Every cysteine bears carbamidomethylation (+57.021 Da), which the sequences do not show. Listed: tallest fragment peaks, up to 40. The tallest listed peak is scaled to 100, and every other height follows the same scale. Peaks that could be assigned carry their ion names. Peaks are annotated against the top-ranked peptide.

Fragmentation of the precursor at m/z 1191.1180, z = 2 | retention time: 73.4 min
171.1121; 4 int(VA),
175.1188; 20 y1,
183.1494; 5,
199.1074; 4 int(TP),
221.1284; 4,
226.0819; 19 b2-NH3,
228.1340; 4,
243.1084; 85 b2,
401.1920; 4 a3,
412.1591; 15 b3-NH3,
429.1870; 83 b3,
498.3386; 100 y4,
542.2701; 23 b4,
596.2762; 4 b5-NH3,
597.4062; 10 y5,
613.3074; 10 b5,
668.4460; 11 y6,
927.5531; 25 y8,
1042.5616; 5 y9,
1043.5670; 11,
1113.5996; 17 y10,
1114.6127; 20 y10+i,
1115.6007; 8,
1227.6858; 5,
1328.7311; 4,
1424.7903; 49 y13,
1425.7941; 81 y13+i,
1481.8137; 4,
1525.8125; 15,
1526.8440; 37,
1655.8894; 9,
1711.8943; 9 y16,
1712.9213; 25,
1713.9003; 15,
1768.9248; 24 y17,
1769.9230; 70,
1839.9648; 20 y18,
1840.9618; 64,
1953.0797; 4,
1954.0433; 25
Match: NQWLAGGETPTIADCVAVPILR, probability 0.99
Calculated mass: 2380.2209 Da
Intensity explained: 68%
Bond coverage: 13 of 21
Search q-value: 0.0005
From protein: Glutathione S-transferase (PTTT1_LOCUS40471, A0A8J9XAF6)
Cleavage: one end was not made by the enzyme

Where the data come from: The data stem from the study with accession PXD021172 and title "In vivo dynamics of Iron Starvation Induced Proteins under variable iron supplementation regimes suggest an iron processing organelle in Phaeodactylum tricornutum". The sample analysed here came from Phaeodactylum tricornutum. The sample: material: cells. The peptides result from digestion with trypsin. What were the spectra measured on? Q Exactive Plus.